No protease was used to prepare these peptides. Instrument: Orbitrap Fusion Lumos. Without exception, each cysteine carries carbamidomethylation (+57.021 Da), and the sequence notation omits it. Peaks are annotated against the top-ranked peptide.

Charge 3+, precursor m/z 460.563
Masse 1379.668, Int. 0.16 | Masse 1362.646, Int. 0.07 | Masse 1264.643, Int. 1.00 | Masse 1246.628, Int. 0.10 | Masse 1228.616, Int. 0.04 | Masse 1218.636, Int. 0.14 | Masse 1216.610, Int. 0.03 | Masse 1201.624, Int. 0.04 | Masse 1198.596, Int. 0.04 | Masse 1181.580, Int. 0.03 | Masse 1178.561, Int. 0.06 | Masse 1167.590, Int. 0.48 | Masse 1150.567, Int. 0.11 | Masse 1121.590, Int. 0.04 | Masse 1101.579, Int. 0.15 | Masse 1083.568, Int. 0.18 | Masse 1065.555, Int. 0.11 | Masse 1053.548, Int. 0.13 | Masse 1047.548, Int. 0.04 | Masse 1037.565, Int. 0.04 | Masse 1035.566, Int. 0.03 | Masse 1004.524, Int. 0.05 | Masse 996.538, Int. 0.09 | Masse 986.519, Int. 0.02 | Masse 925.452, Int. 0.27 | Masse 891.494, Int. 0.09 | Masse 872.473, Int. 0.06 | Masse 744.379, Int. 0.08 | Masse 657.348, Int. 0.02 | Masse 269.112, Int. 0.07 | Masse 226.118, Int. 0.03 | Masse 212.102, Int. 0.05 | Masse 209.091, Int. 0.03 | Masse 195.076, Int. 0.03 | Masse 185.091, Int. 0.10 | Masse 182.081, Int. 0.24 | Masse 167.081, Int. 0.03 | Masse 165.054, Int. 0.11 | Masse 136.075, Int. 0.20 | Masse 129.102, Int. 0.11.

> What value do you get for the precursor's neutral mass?
1378.667 Da, the result of (m/z minus 1.00728) times 3.

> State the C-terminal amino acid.
Tyrosine [Y].

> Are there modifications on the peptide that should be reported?
No, none.

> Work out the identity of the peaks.
182.081,y1 +Y
269.112,y2 +S
925.452,y8
1053.548,y9 +K
1167.590,y10 +N
1264.643,y11 +P
1198.596,b11
1150.567,y10-NH3
1246.628,y11-H2O
195.076,b2-H2O
1181.580,b11-NH3
185.091,a2
1379.668,prec
212.102,PN internal
657.348,PRGKMS internal
136.075,immonium Y

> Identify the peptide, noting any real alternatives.
- DPNKPRGKMSSY | 99%

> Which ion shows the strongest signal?
The peak at m/z 1264.643 is y11: the last 11 residues (PNKPRGKMSSY), charge 1+.

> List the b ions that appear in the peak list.
b11.